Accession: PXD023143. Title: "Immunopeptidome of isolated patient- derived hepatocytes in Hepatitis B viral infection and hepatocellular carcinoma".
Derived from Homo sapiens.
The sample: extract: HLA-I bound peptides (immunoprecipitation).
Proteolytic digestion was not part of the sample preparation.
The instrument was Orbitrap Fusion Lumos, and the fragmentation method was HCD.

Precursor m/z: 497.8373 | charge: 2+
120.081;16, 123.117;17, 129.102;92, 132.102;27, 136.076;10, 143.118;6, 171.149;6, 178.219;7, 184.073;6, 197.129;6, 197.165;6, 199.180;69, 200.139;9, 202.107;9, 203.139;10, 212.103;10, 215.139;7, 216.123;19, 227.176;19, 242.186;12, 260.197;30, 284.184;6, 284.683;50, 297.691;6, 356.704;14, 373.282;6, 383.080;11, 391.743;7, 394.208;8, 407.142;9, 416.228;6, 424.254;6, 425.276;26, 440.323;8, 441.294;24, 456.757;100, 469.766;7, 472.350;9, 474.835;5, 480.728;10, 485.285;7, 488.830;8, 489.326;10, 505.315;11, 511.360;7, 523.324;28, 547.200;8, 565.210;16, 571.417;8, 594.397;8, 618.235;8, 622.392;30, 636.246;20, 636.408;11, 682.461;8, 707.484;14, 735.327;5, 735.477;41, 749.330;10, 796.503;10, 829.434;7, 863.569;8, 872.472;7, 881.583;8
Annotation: y1 = 132.102, y2 = 260.197, y3 = 373.282, y4 = 472.350, y5 = 571.417, b4 = 424.254, b5 = 523.324, b6 = 622.392, b7 = 735.477, b8 = 863.569, y2-H2O = 242.186, b5-H2O = 505.315, a2 = 197.129, a6 = 594.397, a7 = 707.484, precursor-H2O 2+ = 488.830, precursor-NH3 2+ = 489.326, internal-KVVI = 440.323
Ranking:
1. [Gln->pyro-Glu]-QIAKVVIKI, probability 99%
Modified residues: cyclisation to pyroglutamate on the N-terminus | Calculated mass: 993.6587 Da | Share of listed intensity explained: 27% | Backbone bonds with an ion: 5 of 8 | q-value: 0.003 | Neutral mass: 993.660 Da | Order not fixed by the main ion series: Q1-K4